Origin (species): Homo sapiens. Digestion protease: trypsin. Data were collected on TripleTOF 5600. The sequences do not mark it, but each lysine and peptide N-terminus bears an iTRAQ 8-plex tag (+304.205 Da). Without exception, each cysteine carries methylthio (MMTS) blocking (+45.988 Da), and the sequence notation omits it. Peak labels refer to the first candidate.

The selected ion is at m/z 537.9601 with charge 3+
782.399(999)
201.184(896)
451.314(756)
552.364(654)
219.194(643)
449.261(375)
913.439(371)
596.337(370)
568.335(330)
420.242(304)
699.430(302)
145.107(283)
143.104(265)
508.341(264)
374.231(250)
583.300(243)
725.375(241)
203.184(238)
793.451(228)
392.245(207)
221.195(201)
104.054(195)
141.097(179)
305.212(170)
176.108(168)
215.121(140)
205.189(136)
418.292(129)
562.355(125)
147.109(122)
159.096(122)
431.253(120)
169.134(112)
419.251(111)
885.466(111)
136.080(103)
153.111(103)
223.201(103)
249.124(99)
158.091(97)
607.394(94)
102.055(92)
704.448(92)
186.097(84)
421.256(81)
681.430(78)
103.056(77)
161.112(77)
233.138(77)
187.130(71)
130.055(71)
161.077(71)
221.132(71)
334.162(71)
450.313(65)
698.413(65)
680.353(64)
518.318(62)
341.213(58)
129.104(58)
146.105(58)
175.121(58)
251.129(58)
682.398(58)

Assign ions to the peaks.
102.055: E immonium, 104.054: M immonium, 249.124: int. FT, 305.212: tag ion, 341.213: y3-H2O²⁺, 392.245: b1, 431.253: b2-H2O, 449.261: b2, 451.314: y1, 552.364: y2, 568.335: a3, 596.337: b3, 681.430: y3-H2O, 682.398: y3-NH3, 699.430: y3, 725.375: b4, 782.399: b5, 913.439: b6

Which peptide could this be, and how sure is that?
SGFEGMFTK - 0.99